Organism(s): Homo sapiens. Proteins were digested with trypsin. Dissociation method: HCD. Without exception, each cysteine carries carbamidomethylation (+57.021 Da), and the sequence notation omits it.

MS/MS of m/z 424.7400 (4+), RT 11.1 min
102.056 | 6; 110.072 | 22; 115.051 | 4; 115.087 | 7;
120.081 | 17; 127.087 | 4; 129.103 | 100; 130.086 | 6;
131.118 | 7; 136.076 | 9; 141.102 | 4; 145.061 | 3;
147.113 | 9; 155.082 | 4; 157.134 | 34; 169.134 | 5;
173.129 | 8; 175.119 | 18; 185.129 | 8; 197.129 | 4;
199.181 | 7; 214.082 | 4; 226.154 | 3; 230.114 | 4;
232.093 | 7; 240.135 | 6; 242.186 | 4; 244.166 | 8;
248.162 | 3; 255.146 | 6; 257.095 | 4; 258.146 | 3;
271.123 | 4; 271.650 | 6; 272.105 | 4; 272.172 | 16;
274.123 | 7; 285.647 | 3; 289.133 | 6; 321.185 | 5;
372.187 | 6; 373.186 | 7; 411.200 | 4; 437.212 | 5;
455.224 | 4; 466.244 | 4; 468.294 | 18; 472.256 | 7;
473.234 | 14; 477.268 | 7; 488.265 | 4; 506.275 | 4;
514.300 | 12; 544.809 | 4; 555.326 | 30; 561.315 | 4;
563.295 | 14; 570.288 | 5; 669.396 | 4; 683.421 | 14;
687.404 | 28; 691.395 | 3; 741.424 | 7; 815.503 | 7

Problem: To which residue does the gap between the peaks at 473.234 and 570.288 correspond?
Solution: Difference 97.054, in line with proline (P) (residue mass 97.053).

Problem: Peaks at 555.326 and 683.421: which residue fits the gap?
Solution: The interval measures 128.095 and matches lysine (K), residue mass 128.095.

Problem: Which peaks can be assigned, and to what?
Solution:
* 175.12 = y1+ +R
* 272.17 = y2+ +P
* 468.29 = y4+ +PV
* 555.33 = y5+ +S
* 683.42 = y6+ +K
* 514.30 = y10++
* 115.05 = b2+ +GG
* 372.19 = b4+ +EK
* 473.23 = b5+ +T
* 570.29 = b6+ +P
* 285.65 = b6++
* 255.15 = y2-NH3+
* 455.22 = b5-H2O+
* 214.08 = int. SGS-H2O
* 232.09 = int. SGS
* 240.14 = int. GSL-H2O
* 258.15 = int. GSL
* 102.06 = imm E

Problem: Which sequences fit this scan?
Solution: GGEKTPVSGSLKSPVPR
Estimated confidence: confident

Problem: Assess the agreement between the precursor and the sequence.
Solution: The expected m/z is 424.7402, making the error -0.4 ppm.

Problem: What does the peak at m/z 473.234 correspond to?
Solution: That peak, m/z 473.234, is b5+: the first 5 residues (GGEKT), charge 1+.